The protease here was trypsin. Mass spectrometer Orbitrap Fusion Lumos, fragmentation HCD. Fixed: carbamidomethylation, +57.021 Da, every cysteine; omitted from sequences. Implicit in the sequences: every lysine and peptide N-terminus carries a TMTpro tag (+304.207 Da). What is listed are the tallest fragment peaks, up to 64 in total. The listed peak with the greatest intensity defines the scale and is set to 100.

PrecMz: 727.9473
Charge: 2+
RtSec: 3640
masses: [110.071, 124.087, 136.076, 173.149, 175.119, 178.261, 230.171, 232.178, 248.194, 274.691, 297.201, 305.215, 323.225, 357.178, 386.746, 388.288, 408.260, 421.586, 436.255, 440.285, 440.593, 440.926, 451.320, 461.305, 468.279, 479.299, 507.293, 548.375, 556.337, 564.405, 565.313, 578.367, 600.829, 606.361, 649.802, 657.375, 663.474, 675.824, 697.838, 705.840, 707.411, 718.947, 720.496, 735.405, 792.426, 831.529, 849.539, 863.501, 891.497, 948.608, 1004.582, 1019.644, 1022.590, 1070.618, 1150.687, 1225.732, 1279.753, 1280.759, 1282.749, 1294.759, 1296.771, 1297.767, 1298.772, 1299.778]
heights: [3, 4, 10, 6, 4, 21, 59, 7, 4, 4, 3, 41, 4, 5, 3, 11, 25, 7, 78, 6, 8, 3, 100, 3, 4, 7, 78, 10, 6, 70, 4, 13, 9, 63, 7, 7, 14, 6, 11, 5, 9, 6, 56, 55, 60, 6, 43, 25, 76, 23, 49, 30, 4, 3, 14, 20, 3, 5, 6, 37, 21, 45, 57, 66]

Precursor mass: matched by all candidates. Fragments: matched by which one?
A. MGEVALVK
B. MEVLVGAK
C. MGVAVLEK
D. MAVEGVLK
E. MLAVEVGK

D, which is MAVEGVLK. Ion matches (b and y): 6 for A, 4 for B, 4 for C, 14 for D and 4 for E.

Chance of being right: 0.99
Identified fragments:
305.215: whole tag
357.178: int AVEG
408.260: a1
436.255: b1
451.320: y1
479.299: a2
507.293: b2
564.405: y2
578.367: a3
606.361: b3
663.474: y3
707.411: a4
718.947: prec-H2O++
720.496: y4
735.405: b4
792.426: b5
831.529: y5-H2O
849.539: y5
863.501: a6
891.497: b6
948.608: y6
1004.582: b7
1019.644: y7